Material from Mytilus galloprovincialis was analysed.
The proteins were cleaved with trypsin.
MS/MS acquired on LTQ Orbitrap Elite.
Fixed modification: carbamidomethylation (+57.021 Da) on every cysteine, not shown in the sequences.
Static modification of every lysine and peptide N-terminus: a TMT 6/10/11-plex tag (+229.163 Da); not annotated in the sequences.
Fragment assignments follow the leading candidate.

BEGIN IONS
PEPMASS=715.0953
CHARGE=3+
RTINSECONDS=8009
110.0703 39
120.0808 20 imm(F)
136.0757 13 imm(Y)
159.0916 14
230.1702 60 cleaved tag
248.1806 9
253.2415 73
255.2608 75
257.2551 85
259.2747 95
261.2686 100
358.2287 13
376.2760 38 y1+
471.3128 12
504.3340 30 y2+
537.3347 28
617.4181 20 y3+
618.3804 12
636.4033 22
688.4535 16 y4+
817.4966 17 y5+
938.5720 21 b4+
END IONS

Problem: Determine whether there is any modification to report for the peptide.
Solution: No modification to report.

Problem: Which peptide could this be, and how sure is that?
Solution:
1. KTYSIFQEAIQK: 99%

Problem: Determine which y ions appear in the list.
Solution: y1, y2, y3, y4 and y5.

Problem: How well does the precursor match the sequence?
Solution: m/z (calc) = 715.0959; error = -0.8 ppm.